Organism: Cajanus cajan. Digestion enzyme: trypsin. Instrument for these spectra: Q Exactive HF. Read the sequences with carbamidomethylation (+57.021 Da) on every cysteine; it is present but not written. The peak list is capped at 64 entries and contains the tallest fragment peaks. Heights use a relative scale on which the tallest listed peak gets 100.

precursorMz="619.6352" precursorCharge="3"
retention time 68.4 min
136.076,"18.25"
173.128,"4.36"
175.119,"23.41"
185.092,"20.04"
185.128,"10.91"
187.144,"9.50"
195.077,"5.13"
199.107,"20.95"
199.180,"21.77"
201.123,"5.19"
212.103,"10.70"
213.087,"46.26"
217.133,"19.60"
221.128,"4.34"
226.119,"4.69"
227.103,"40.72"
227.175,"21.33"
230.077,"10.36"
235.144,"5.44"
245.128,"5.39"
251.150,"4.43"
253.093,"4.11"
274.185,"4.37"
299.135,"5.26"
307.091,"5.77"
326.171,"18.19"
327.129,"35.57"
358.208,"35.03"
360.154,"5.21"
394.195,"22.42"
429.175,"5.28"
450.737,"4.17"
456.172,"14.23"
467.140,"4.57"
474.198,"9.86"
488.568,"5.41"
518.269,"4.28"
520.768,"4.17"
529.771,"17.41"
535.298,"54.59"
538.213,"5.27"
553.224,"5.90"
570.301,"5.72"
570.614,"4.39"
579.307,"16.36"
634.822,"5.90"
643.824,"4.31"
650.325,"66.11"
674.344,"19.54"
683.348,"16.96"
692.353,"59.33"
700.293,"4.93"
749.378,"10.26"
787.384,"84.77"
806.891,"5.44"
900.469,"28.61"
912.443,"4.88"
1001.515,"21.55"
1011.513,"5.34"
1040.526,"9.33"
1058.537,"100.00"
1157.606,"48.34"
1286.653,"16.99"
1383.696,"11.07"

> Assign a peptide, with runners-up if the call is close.
1. FPDNPEVGTLHDNFVR, probability 99%

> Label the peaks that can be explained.
175.12 y_1, 185.09 int. PD-CO, 199.11 int. PE-CO, 212.10 int. NP, 213.09 int. PD, 217.13 a_2, 227.10 int. PE, 230.08 int. DN, 245.13 b_2, 251.15 int. LH, 253.09 int. HD, 274.19 y_2, 326.17 int. PEV, 327.13 int. PDN, 360.15 b_3, 394.20 y_6²⁺, 450.74 y_7²⁺, 456.17 int. DNPE, 474.20 b_4, 518.27 y_4-NH3, 520.77 y_9-H2O²⁺, 529.77 y_9²⁺, 535.30 y_4, 553.22 int. PDNPE, 570.30 y_10-H2O²⁺, 570.61 y_15³⁺, 579.31 y_10²⁺, 634.82 y_11-H2O²⁺, 643.82 y_11²⁺, 650.33 y_5, 683.35 y_12-H2O²⁺, 692.35 y_12²⁺, 700.29 b_6, 749.38 y_13²⁺, 787.38 y_6, 806.89 y_14²⁺, 900.47 y_7, 1001.52 y_8, 1040.53 y_9-H2O, 1058.54 y_9, 1157.61 y_10, 1286.65 y_11, 1383.70 y_12